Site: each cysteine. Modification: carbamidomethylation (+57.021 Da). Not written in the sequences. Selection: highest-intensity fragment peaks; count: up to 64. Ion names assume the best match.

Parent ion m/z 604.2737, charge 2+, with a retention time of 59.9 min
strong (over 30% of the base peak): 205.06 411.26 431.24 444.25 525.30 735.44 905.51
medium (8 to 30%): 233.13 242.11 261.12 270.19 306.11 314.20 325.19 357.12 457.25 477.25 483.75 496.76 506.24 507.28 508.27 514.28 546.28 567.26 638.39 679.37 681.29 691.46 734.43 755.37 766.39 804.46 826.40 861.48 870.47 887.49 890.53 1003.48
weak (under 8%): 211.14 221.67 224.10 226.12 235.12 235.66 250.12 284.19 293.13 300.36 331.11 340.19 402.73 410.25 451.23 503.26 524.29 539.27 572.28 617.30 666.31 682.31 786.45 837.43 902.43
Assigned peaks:
314.20,y2
411.26,y3
525.30,y4
638.39,y5
735.44,y6
902.43,y7
1003.48,y8
205.06,b2
306.11,b3
508.27,y4-NH3
804.46,y7-H3PO4
402.73,y7-H3PO4++
905.51,y8-H3PO4
242.11,b3-CH4SO
572.28,parent-CH4SO++
211.14,internal PI
233.13,internal PY-CO
261.12,internal PY
325.19,internal PIN
First choice: GM(+15.99)TS(+79.97)PINPYK(+4.03)
Confidence: 99%
Calculated mass: 1206.5294 Da; Precursor error: +2.9 ppm; Source protein: Zinc finger E-box-binding homeobox 2 (ZEB2, O60315); Protein positions: 644-653; Taxon: Homo sapiens; Observed mass: 1206.533 Da

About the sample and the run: The sample was obtained from Homo sapiens. Sample details: strain: Jurkat (CD22BBz CAR clone) co-incubated with NALM6; material: cells; time: 15 min co-incubation; extract: phosphopeptides (TiO2 and Fe-NTA enrichment); fraction: high pH fraction 11. Protein cleavage by trypsin. MS/MS on Q Exactive HF-X, fragmentation by HCD.